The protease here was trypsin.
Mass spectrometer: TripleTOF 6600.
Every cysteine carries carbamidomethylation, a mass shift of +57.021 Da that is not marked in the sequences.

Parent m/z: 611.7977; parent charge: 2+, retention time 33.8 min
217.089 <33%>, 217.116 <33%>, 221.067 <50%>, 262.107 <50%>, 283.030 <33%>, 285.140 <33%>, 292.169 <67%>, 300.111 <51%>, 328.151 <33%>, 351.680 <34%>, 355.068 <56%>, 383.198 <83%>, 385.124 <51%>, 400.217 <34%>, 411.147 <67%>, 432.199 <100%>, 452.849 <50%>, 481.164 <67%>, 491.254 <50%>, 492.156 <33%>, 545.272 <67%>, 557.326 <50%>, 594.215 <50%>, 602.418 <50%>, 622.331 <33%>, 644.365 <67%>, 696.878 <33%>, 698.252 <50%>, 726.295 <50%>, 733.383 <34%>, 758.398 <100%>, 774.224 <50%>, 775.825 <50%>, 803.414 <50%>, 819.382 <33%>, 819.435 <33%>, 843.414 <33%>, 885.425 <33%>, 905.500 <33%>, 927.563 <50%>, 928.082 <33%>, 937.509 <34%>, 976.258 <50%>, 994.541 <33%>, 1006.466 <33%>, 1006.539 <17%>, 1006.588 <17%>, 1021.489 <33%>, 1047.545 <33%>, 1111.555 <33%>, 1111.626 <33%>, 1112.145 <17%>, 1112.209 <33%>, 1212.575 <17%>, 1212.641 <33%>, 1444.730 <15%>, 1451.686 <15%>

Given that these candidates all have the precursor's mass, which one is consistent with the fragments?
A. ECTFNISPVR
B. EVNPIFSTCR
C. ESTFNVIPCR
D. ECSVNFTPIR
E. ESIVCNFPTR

C, ESTFNVIPCR.

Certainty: 99%
What each peak is: {"217.089": "b2+", "300.111": "b3-H2O+", "432.199": "y3+", "545.272": "y4+", "644.365": "y5+", "758.398": "y6+", "905.500": "y7+", "1006.539": "y8+"}